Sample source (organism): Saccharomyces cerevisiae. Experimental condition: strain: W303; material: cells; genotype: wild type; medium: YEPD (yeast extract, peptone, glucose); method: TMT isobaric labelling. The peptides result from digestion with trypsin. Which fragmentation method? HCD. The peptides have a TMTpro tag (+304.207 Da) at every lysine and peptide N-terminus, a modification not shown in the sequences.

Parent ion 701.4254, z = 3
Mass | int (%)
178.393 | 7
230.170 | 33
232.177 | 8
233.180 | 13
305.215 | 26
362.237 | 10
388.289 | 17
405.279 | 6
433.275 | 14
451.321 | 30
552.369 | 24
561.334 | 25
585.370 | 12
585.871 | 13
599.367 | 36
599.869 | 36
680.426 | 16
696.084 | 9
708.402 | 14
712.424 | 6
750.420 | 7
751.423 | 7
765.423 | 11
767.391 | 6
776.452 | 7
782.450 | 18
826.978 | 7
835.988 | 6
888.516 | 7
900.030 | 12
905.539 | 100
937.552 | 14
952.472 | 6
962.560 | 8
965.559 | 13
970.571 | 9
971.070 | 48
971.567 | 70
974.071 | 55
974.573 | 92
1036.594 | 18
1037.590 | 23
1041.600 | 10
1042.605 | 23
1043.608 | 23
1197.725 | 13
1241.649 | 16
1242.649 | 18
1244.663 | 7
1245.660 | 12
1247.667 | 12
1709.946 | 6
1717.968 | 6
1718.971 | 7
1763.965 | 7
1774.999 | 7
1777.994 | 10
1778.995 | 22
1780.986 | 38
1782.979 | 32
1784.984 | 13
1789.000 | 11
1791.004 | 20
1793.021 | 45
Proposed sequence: GAQFGKPQQTK
Estimated confidence: secure, 99%
Competing matches: nothing close
Chemical formula: C76[13C]21H159N19[15N]6O25
Theoretical neutral mass: 2101.2466 Da
Mass error: +3.7 ppm
Explained intensity: 29%
Cleavages seen: 9 of 10
Protein: Eukaryotic translation initiation factor 4B (TIF3, P34167)
Residues: 347-357
Order not shown by the fragments: P7-Q8
Peak labels:
m/z 305.22: whole tag
m/z 362.24: b1
m/z 405.28: a2
m/z 433.28: b2
m/z 451.32: y1
m/z 552.37: y2
m/z 561.33: b3
m/z 599.37: b6++
m/z 599.87: b6++ iso1
m/z 680.43: y3
m/z 708.40: b4
m/z 765.42: b5
m/z 888.52: y5-NH3
m/z 905.54: y5
m/z 1197.73: b6